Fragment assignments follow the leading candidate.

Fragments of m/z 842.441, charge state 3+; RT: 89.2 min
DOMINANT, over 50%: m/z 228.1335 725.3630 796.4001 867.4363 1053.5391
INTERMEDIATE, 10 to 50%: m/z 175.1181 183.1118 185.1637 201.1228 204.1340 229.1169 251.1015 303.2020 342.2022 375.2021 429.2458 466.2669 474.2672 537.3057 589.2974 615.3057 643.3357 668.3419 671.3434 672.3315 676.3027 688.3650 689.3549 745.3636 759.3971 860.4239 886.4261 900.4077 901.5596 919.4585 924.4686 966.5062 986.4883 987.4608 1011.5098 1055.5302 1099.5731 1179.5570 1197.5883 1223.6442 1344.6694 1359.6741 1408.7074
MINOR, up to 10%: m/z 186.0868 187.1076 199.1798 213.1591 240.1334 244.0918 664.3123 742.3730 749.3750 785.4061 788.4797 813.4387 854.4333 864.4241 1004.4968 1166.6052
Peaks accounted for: 204.1340 (y2 +GK); 303.2020 (y3 +V); 466.2669 (y4 +Y); 537.3057 (y5 +A); 668.3419 (y6 +M); 725.3630 (y7 +G); 796.4001 (y8 +A); 867.4363 (y9 +A); 966.5062 (y10 +V); 1053.5391 (y11 +S); 1223.6442 (y13 +GL); 228.1335 (b2 +LN); 375.2021 (b3 +F); 474.2672 (b4 +V); 589.2974 (b5 +D); 688.3650 (b6 +V); 759.3971 (b7 +A); 1004.4968 (b10 +TGS); 1359.6741 (b14); 187.1076 (y2-NH3); 671.3434 (b6-NH3); 742.3730 (b7-NH3); 986.4883 (b10-H2O); 1099.5731 (b11-H2O); 183.1118 (internal SL-H2O); 186.0868 (internal GQ); 201.1228 (internal SL)
Proposed sequence: LNFVDVATGSLGQGLSVAAGMAYVGK
Reliability: 99%
Modifications: none; Molecular formula: C112H181N29O35S; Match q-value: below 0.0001; Protein's organism: Nasonia vitripennis

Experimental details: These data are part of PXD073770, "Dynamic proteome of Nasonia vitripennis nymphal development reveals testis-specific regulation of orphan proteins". Species sampled: Nasonia vitripennis. Digestion enzyme: trypsin. Run on Q Exactive HF.